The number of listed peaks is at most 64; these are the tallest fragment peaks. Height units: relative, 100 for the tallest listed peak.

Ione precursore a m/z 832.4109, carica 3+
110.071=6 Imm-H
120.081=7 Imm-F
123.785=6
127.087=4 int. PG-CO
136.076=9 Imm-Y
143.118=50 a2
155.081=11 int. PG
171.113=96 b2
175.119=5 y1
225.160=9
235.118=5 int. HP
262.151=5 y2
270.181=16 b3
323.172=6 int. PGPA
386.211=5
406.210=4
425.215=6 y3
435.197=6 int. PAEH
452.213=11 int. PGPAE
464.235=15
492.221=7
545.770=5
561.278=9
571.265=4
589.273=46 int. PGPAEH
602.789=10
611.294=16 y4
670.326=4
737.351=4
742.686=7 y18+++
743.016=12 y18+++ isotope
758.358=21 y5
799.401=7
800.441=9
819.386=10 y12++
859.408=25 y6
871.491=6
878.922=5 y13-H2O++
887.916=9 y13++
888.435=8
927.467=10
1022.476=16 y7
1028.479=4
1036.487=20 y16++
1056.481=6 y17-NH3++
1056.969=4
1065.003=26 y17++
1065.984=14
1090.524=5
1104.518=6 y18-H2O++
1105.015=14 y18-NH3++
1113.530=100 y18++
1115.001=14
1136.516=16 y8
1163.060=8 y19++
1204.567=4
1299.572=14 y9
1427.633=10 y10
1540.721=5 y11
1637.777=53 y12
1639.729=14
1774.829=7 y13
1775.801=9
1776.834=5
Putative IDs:
1. AVVPGPAEHPLQYNYTFWYSR - secure
Modifications: none; Formula: C119H163N29O31; Error: +1.6 ppm; Matched intensity: 78%; Bond coverage: 17 of 20; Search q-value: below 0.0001; Precursor neutral mass: 2494.211 Da; Stretches of unproven order: A1-V2, P6-E8

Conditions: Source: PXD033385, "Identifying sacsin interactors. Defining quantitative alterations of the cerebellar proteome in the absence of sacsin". The study's record names Homo sapiens and Mus musculus. The sample: strain: C57BL/6; material: cerebellum; genotype: wild type; extract: whole tissue lysate (8 M urea); method: Orbitrap Exploris 480. Cleaved with trypsin. Precursors were fragmented using HCD.